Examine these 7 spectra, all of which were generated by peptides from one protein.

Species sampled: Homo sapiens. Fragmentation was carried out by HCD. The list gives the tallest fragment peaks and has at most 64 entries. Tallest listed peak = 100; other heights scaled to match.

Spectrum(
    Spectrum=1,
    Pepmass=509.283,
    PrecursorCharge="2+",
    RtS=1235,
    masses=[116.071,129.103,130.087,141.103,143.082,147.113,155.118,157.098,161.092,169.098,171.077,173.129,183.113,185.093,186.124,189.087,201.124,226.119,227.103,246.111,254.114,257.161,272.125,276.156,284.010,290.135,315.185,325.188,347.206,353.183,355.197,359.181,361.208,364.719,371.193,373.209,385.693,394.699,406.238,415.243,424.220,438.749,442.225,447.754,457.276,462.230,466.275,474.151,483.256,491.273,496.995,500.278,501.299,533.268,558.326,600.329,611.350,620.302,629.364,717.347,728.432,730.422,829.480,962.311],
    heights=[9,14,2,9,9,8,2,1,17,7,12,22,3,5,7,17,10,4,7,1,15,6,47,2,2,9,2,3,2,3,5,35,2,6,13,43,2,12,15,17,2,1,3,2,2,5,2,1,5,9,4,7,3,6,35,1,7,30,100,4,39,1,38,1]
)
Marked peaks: 629.364 (y6); 272.125 (b3-H2O); 373.209 (y3); 728.432 (y7); 829.480 (y8); 558.326 (y5); 173.129 (internal TV-CO); 415.243 (y8++); 189.087 (b2); 161.092 (a2); 406.238 (y8-H2O++); 129.103 (y1-H2O); 371.193 (b4-H2O); 171.077 (b2-H2O); 201.124 (internal TV); 290.135 (b3); 147.113 (y1); 227.103 (internal PE); 500.278 (precursor-H2O++); 611.350 (y6-H2O); 186.124 (internal GK); 257.161 (internal AGK); 364.719 (y7++); 355.197 (y3-H2O); 501.299 (y4); 183.113 (internal TV-H2O); 315.185 (y6++); 276.156 (y2); 130.087 (y1-NH3)
Top hit: STTVAGKPEK [99%]

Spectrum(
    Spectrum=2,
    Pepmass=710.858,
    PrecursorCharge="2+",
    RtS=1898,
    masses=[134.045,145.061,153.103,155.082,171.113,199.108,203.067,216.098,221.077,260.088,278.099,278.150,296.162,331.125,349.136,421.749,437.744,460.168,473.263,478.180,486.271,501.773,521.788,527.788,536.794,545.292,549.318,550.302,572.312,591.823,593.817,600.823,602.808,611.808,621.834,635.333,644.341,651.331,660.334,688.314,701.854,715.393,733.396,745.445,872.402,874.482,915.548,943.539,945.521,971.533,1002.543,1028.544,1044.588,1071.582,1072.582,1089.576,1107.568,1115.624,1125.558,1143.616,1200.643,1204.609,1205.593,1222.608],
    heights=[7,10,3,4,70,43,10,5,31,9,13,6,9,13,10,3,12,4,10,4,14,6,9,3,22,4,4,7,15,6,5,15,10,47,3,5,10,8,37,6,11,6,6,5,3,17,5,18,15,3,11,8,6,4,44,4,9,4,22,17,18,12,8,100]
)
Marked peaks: 1222.608 (y12); 171.113 (a2); 611.808 (y12++); 1072.582 (b10); 199.108 (b2); 660.334 (y13++); 221.077 (y2); 536.794 (b10++); 1125.558 (y11); 943.539 (b9); 1200.643 (b12); 1143.616 (b11); 572.312 (b11++); 600.823 (b12++); 331.125 (y4-H2O); 278.099 (y3); 1204.609 (y12-H2O); 701.854 (precursor-H2O++); 203.067 (y2-H2O); 145.061 (internal GS); 349.136 (y4); 602.808 (y12-H2O++); 644.341 (b13++); 296.162 (b3); 260.088 (y3-H2O); 1205.593 (y12-NH3); 651.331 (y13-H2O++); 134.045 (y1); 1044.588 (a10); 688.314 (y7); 278.150 (b3-H2O); 715.393 (b7-H2O); 733.396 (b7); 591.823 (b12-H2O++); 635.333 (b13-H2O++); 216.098 (internal AGS); 915.548 (a9); 549.318 (b5); 478.180 (y5); 1115.624 (a11); 460.168 (y5-H2O); 872.402 (y9); 527.788 (b10-H2O++)
Top hit: TPPPRPSPLEAGSD [99%]

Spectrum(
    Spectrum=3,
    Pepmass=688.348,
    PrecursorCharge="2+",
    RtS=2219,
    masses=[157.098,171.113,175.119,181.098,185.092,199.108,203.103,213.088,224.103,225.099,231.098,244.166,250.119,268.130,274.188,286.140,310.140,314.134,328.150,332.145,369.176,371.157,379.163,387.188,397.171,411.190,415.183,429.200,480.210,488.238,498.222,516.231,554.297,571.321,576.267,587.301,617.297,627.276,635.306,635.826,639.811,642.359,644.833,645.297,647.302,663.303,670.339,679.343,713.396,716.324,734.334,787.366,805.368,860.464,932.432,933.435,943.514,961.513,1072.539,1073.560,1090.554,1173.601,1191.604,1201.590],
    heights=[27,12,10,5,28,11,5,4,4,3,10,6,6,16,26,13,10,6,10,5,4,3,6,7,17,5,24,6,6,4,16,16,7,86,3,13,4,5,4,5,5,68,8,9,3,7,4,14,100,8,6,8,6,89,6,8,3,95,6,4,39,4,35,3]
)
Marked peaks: 713.396 (y7); 961.513 (y9); 860.464 (y8); 571.321 (y5); 642.359 (y6); 1090.554 (y10); 1191.604 (y11); 185.092 (b2); 157.098 (a2); 274.188 (y2); 415.183 (b4); 397.171 (b4-H2O); 498.222 (b5-H2O); 516.231 (b5); 268.130 (b3-H2O); 679.343 (precursor-H2O++); 587.301 (y11-H2O++); 286.140 (b3); 171.113 (internal PT-CO); 199.108 (internal PT); 310.140 (internal PTE-H2O); 175.119 (y1); 231.098 (internal TE); 328.150 (internal PTE); 644.833 (y12++); 787.366 (b8-H2O); 716.324 (b7-H2O); 663.303 (b6); 554.297 (y5-NH3); 387.188 (a4); 1072.539 (y10-H2O); 734.334 (b7); 805.368 (b8); 429.200 (internal PTET); 314.134 (internal TET-H2O); 181.098 (internal PT-H2O); 203.103 (internal TE-CO); 332.145 (internal TET); 635.826 (y12-H2O++); 369.176 (internal APAE); 213.088 (internal TE-H2O); 635.306 (a6); 1173.601 (y11-H2O); 488.238 (a5); 647.302 (internal PTETFA); 576.267 (internal PTETF)
Top hit: SPTETFAAPAEVR [99%]

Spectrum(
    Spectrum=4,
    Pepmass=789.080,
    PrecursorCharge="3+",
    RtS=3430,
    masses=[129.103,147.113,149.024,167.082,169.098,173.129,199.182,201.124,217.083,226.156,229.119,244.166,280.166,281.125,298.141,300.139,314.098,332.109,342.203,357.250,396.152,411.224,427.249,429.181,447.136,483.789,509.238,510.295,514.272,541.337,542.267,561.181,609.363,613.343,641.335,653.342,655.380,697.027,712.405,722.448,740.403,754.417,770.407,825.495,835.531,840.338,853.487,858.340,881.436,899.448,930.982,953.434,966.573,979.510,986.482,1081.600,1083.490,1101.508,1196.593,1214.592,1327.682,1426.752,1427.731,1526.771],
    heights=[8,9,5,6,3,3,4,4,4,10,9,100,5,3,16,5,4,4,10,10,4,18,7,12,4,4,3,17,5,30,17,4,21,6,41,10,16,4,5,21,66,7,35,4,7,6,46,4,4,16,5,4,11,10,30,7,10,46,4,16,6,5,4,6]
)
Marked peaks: 244.166 (y2); 1101.508 (y10); 770.407 (y7); 986.482 (y9); 541.337 (y5); 609.363 (internal PAEIVV); 411.224 (internal PAEI); 510.295 (internal PAEIV); 298.141 (internal PAE); 1214.592 (y11); 655.380 (y6); 899.448 (y8); 429.181 (internal MPAE); 357.250 (y3); 342.203 (internal EIV); 1083.490 (y10-H2O); 226.156 (y2-H2O); 147.113 (y1); 229.119 (internal LD); 129.103 (y1-H2O); 1327.682 (y12); 300.139 (internal MPA); 1426.752 (y13); 332.109 (internal DSE); 217.083 (internal SE); 201.124 (internal SL); 447.136 (internal DSED); 314.098 (internal DSE-H2O); 881.436 (y8-H2O); 1196.593 (y11-H2O); 169.098 (internal PA); 173.129 (internal SL-CO)
Top hit: AARMPAEIVVLLDSEDNPSLPK [90%]

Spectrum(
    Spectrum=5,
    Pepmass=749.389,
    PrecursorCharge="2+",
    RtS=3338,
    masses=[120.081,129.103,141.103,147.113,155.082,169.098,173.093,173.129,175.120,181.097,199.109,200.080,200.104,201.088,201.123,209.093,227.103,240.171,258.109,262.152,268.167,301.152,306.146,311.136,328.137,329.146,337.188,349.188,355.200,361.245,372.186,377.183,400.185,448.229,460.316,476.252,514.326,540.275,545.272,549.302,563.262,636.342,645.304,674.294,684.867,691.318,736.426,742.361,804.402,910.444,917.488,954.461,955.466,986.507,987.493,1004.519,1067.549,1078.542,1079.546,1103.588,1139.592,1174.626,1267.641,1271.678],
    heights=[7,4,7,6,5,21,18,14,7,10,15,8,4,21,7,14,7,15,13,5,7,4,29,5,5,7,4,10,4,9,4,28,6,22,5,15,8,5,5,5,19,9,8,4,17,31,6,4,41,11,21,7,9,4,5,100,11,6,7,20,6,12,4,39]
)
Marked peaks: 1004.519 (y8); 804.402 (y6); 1271.678 (y11); 691.318 (y5); 306.146 (b3-H2O); 377.183 (b4-H2O); 448.229 (y3); 917.488 (y7); 169.098 (internal PA); 1103.588 (y9); 563.262 (y4); 684.867 (y12++); 199.109 (a2); 476.252 (b5-H2O); 209.093 (b2-H2O); 173.129 (internal SL-CO); 1174.626 (y10); 636.342 (y11++); 141.103 (internal PA-CO); 175.120 (y1); 227.103 (b2); 268.167 (internal PAV); 201.123 (internal SL); 262.152 (y2); 987.493 (y8-NH3); 355.200 (internal PAVS); 674.294 (y5-NH3); 986.507 (y8-H2O)
Top hit: EPPAVSLLQDWSR [99%]

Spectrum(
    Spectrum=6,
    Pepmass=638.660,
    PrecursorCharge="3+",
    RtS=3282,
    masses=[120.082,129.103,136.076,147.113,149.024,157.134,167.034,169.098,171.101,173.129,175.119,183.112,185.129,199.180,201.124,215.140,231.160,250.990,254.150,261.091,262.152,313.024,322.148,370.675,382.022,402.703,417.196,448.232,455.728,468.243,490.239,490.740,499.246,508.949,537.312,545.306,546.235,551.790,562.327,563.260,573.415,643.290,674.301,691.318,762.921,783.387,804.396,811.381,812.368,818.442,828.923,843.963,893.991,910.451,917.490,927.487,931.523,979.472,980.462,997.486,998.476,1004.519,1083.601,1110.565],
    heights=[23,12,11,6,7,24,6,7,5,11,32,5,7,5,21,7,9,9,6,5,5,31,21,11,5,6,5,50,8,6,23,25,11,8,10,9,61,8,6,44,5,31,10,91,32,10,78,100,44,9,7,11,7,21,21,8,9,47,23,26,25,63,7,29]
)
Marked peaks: 811.381 (b7); 691.318 (y5); 804.396 (y6); 1004.519 (y8); 546.235 (b4); 448.232 (y3); 979.472 (b9-H2O); 563.260 (y4); 175.119 (y1); 643.290 (b5); 1110.565 (b10); 997.486 (b9); 490.740 (b9-H2O++ iso1); 490.239 (b9-H2O++); 980.462 (b9-NH3); 910.451 (b8); 917.490 (y7); 201.124 (internal SL); 322.148 (b5++); 370.675 (b6++); 173.129 (internal SL-CO); 499.246 (b9++); 783.387 (a7); 455.728 (b8++); 169.098 (internal PA); 402.703 (y6++); 417.196 (b3); 183.112 (internal SL-H2O); 262.152 (y2); 261.091 (internal ME)
Top hit: RMEEPPAVSLLQDWSR [99%]

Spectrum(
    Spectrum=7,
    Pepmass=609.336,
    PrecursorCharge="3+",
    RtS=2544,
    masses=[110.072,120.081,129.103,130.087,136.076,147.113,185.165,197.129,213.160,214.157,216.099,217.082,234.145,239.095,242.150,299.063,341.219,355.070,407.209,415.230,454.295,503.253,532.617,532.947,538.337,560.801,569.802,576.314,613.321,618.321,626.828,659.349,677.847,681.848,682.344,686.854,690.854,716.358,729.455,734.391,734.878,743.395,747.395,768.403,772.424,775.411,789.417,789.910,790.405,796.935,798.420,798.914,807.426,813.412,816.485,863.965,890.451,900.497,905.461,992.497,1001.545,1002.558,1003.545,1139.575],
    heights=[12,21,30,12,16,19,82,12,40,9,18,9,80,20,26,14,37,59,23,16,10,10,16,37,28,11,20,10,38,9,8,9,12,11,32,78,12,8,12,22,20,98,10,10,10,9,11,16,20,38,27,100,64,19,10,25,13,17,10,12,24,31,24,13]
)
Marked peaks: 798.914 (y14-NH3++); 743.395 (y13++); 185.165 (a2); 234.145 (y2); 686.854 (y12++); 807.426 (y14++); 213.160 (b2); 613.321 (y11++); 796.935 (b14++); 341.219 (b3); 129.103 (y1-H2O); 798.420 (y14-H2O++); 242.150 (internal LQ); 863.965 (y15++); 1001.545 (y9); 734.391 (y13-H2O++); 120.081 (immonium F); 569.802 (y10++); 734.878 (y13-NH3++); 147.113 (y1); 900.497 (y8); 110.072 (immonium H); 677.847 (y12-H2O++); 130.087 (y1-NH3); 560.801 (y10-H2O++); 503.253 (y5); 576.314 (y15+++); 772.424 (y7); 659.349 (y6); 214.157 (internal LQ-CO)
Top hit: VLQLFSHTQLRGPDSK [99%]

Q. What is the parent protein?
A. Spindlin interactor and repressor of chromatin-binding protein (SPINDOC, Q9BUA3).

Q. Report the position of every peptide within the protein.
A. TPPPRPSPLEAGSD (49-62), AARMPAEIVVLLDSEDNPSLPK (168-189), SPTETFAAPAEVR (251-263), VLQLFSHTQLRGPDSK (275-290), RMEEPPAVSLLQDWSR (329-344), EPPAVSLLQDWSR (332-344), STTVAGKPEK (368-377).

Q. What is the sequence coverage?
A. 24%, that is 91 of 381 residues.